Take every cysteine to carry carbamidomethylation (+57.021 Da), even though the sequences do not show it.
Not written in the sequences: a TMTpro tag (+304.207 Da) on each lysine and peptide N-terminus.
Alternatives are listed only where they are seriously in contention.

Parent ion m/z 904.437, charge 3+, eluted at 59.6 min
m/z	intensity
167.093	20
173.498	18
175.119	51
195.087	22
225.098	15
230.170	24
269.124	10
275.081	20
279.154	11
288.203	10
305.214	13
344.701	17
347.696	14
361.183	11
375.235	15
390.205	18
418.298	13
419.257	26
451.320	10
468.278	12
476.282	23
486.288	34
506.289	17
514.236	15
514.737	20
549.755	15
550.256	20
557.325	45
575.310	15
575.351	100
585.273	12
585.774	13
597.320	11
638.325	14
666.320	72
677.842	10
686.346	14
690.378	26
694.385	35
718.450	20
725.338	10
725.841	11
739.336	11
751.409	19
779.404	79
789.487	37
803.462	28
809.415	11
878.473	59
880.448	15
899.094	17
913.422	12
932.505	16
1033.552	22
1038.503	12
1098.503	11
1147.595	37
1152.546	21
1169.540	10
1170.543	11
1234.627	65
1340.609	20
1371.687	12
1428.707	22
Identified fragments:
- y1 +R, 175.119
- y2 +L, 288.203
- y3 +S, 375.235
- y4 +T, 476.282
- y5 +V, 575.351
- y6 +D, 690.378
- y7 +I, 803.462
- y8 +E, 932.505
- y9 +T, 1033.552
- y10 +N, 1147.595
- y11 +S, 1234.627
- y12 +H, 1371.687
- y12^2, 686.346
- y13 +G, 1428.707
- b1 +N, 419.257
- b2 +S, 506.289
- b3 +C, 666.320
- b4 +I, 779.404
- b5 +V, 878.473
- b6 +C, 1038.503
- b7 +N, 1152.546
- b9 +MG, 1340.609
- b10^2 +H, 739.336
- a3, 638.325
- a4, 751.409
- internal-GH-CO, 167.093
- internal-GH, 195.087
- internal-HS, 225.098
- internal-CN, 275.081
- cleaved tag, 305.214
Peptide matches: {"NSCIVCNMGHSNTEIDVTSLR": 0.99}
Modified residues: only the fixed ones
Chemical formula: C103[13C]7H184N32[15N]2O39S3
Theoretical neutral mass: 2710.2798 Da
Protein's organism: Rattus norvegicus
Measured neutral mass: 2710.289 Da

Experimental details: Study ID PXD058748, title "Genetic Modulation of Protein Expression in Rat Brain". This sample is of Rattus norvegicus origin. Experimental condition: material: whole brain. Proteolytic enzyme: trypsin. The instrument in this experiment was Orbitrap Fusion; ions were fragmented by HCD.